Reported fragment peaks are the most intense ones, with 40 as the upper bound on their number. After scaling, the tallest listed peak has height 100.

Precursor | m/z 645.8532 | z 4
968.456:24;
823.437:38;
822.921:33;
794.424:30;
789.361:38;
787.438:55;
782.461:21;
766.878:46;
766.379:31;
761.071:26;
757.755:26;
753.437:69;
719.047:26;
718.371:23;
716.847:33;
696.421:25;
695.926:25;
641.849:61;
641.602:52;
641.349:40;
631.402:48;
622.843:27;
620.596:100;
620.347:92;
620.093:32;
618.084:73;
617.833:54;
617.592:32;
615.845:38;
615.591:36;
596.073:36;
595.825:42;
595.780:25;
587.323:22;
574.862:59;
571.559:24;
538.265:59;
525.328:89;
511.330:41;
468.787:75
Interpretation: LSVKAKTAHIVLEDGTKMKGYSFG
Estimated probability: 90%
PTMs: none | Precursor error: +2.1 ppm | Share of listed intensity explained: 54% | Cleavages seen: 11 of 23 | Measured neutral mass: 2579.384 Da
Assigned peaks:
y7 789.361
y10 2+ +GTK 538.265
y11 2+ +D 595.780
y13 2+ +LE 716.847
y14 2+ +V 766.379
y15 2+ +I 822.921
y20 3+ 718.371
y21 3+ +K 761.071
y22 4+ +V 595.825
b9 2+ 468.787
b10 2+ +I 525.328
b11 2+ +V 574.862
b12 2+ +L 631.402
b13 2+ +E 695.926
b14 2+ +D 753.437
b21 3+ 757.755
precursor-H2O 4+ 641.349
precursor-NH3 4+ 641.602
y22 4+ M+1 596.073
precursor-NH3 4+ M+1 641.849
y14 2+ M+1 766.878

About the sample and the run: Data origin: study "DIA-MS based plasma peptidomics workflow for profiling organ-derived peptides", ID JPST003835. Sample origin: Mus musculus. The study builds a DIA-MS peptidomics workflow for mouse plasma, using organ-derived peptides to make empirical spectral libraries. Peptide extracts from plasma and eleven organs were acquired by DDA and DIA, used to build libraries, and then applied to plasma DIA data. The sample: material: liver; extract: endogenous peptide extract. The spectra come from peptides that were not subjected to protease digestion. The data come from timsTOF HT.